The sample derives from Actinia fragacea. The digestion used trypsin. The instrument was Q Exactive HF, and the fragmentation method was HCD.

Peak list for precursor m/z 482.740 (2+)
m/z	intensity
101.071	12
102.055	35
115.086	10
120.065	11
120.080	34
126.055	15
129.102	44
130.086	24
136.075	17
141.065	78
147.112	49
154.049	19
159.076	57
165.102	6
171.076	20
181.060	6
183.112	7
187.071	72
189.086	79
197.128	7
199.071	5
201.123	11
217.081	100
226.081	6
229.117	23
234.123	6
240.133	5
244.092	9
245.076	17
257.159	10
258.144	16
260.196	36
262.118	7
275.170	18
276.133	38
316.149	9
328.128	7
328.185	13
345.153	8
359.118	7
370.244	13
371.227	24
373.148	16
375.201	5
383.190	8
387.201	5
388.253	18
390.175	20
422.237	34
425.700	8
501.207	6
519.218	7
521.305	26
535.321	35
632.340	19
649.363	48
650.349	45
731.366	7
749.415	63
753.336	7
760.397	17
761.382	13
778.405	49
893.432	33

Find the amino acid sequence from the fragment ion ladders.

The precursor's neutral mass is 963.465 Da, given m/z 482.740 and charge 2+.

y ions, from the C-terminus, starting at water plus a proton (19.018):
y1 147.112: +128.094 = K
y2 260.196: +113.084 = L/I
y3 388.253: +128.057 = Q
y4 535.321: +147.068 = F
y5 649.363: +114.042 = N
y6 778.405: +129.042 = E
y7 893.432: +115.027 = D
MH+ minus the last y ion: 71.04 = A

The peptide that matches is ADENFQLK, with a calculated mass of 963.466 Da. These steps cannot tell L from I.

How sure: secure
Matched peaks: 101.071 (Imm-Q), 102.055 (Imm-E), 120.080 (Imm-F), 129.102 (y1-H2O+), 130.086 (y1-NH3+), 147.112 (y1+), 159.076 (a2+), 187.071 (b2+), 260.196 (y2+), 359.118 (internal-DEN), 370.244 (y3-H2O+), 371.227 (y3-NH3+), 388.253 (y3+), 390.175 (internal-NFQ), 519.218 (internal-ENFQ), 535.321 (y4+), 632.340 (y5-NH3+), 649.363 (y5+), 760.397 (y6-H2O+), 761.382 (y6-NH3+), 778.405 (y6+), 893.432 (y7+)